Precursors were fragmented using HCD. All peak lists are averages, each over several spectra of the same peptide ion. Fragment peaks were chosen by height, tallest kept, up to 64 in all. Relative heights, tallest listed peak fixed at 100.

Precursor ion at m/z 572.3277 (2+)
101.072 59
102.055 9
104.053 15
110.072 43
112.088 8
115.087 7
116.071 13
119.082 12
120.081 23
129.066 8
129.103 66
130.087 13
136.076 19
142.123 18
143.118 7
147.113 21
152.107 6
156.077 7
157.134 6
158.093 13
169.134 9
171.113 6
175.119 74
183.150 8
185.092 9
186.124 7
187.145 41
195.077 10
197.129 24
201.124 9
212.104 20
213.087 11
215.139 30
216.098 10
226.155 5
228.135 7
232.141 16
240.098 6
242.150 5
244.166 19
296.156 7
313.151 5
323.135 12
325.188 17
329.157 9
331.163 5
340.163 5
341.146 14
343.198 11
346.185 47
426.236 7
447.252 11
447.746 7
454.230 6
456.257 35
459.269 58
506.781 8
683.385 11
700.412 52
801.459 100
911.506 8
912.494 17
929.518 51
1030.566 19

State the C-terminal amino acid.
It is arginine (R).

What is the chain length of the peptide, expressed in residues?
Its length is 10 residues.

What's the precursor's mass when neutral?
1142.641 Da; that is (m/z − 1.00728) times 2.

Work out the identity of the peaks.
101.072 (Q immonium); 112.088 (R-NH3 immonium); 158.093 (y1-NH3); 175.119 (y1); 187.145 (a2); 197.129 (b2-H2O); 215.139 (b2); 228.135 (internal IN); 232.141 (y2); 242.150 (internal QL); 313.151 (internal TQT-H2O); 325.188 (b3-H2O); 329.157 (y3-NH3); 331.163 (internal TQT); 343.198 (b3); 346.185 (y3); 426.236 (b4-H2O); 456.257 (y8-H2O 2+); 459.269 (y4); 506.781 (y9-H2O 2+); 683.385 (y6-NH3); 700.412 (y6); 801.459 (y7); 911.506 (y8-H2O); 929.518 (y8); 1030.566 (y9)

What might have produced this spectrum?
* ITQTQLINGR	high

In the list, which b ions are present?
b2 and b3.

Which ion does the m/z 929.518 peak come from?
Ion: y8. m/z: 929.518. Corresponds to the last 8 residues (QTQLINGR), charge 1+.

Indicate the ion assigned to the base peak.
The peak at m/z 801.459 is assigned to y7, which represents the last 7 residues (TQLINGR), charge 1+.